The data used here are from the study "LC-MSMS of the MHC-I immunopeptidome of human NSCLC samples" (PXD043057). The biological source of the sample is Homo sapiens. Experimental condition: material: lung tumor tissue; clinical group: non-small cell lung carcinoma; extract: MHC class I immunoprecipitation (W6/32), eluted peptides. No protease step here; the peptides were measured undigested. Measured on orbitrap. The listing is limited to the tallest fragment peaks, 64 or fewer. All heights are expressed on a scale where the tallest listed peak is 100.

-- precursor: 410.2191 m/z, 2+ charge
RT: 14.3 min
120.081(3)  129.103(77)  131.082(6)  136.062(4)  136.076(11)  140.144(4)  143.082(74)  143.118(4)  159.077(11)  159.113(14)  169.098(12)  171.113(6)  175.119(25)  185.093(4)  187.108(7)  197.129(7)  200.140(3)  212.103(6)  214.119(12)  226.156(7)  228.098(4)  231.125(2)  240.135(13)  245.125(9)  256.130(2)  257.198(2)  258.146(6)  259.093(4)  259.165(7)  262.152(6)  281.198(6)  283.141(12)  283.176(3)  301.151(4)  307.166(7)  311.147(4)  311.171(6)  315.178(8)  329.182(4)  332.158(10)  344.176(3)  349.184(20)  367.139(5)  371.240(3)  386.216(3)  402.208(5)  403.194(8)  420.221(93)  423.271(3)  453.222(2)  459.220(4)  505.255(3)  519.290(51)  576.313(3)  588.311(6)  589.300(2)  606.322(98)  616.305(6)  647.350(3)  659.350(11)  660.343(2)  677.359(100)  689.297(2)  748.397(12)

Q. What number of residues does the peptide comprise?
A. A total of 9 residues.

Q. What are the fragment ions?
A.
y1 +R: 175.119
y2 +S: 262.152
y3 +S: 349.184
y4 +A: 420.221
y5 +V: 519.290
y6 +S: 606.322
y7 +A: 677.359
y8 +A: 748.397
b2 +AA: 143.082
b3 +A: 214.119
b4 +S: 301.151
y2-NH3: 245.125
y3-NH3: 332.158
y4-H2O: 402.208
y4-NH3: 403.194
y6-H2O: 588.311
y6-NH3: 589.300
y7-H2O: 659.350
b4-H2O: 283.141
int AS-CO: 131.082
int VA-CO: 143.118
int AS: 159.077
int SV-CO: 159.113
int SV-H2O: 169.098
int VA: 171.113
int SV: 187.108
int ASV-H2O: 240.135
int ASV: 258.146
int AASV: 329.182

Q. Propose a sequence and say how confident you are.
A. AAASVASSR
Probability: 99%

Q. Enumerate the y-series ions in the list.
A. y1, y2, y3, y4, y5, y6, y7 and y8.

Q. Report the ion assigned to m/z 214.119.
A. You are looking at b3 at m/z 214.119, which corresponds to the first 3 residues (AAA), charge 1+.

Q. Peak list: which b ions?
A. b2, b3 and b4.

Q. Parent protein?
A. Endoribonuclease Dicer (DICER1, Q9UPY3), residues 1622 to 1630.